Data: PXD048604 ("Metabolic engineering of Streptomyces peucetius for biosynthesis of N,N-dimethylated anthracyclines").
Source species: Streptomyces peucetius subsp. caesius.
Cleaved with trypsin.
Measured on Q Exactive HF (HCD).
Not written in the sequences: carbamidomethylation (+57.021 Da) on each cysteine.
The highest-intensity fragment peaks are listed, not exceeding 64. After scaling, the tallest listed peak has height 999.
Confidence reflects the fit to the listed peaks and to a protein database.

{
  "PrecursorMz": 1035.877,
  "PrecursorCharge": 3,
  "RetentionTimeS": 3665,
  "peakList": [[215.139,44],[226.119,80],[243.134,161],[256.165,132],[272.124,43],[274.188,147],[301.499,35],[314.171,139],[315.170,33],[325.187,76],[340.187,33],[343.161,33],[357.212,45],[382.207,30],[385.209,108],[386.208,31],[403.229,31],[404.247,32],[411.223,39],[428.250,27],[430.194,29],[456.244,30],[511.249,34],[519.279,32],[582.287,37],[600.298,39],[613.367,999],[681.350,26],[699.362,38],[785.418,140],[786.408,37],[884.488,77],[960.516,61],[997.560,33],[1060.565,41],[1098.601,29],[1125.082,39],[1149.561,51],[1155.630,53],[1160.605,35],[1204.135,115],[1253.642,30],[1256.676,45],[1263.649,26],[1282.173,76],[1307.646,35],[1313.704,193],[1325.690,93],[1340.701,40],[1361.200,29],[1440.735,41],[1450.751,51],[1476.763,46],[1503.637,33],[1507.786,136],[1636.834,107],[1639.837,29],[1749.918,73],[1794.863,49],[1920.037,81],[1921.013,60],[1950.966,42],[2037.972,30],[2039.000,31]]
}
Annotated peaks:
274.188 y2 +VR
403.229 y3 +E
613.367 y5 +PI
785.418 y7 +GD
884.488 y8 +V
997.560 y9 +L
1098.601 y10 +T
1155.630 y11 +G
1256.676 y12 +T
1313.704 y13 +G
1450.751 y14 +H
1507.786 y15 +G
1636.834 y16 +E
1749.918 y17 +L
1920.037 y19 +GL
960.516 y19++
1060.565 y21++ +SI
1125.082 y22++ +E
1160.605 y23++ +A
1204.135 y24++ +S
1253.642 y25++ +V
1282.173 y26++ +G
1325.690 y27++ +S
1361.200 y28++ +A
256.165 b3 +AAL
385.209 b4 +E
456.244 b5 +A
600.298 b7 +SG
699.362 b8 +V
786.408 b9 +S
1950.966 b21
386.208 y3-NH3
582.287 b7-H2O
681.350 b8-H2O
357.212 a4
428.250 a5
215.139 int. TL
243.134 int. LE
272.124 int. VGD
314.171 int. ALE
340.187 int. PIE
Hits:
1. AALEASGVSAESIGLLEGHGTGTLVGDPIEVR - almost certain
PTMs: none
Calculated mass: 3104.5990 Da
Explained intensity: 80%
Cleavages seen: 24 of 31
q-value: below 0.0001
Measured neutral mass: 3104.609 Da
Order not shown by the fragments: A1-L3, S12-I13, G14-L15, G26-D27, P28-I29, V31-R32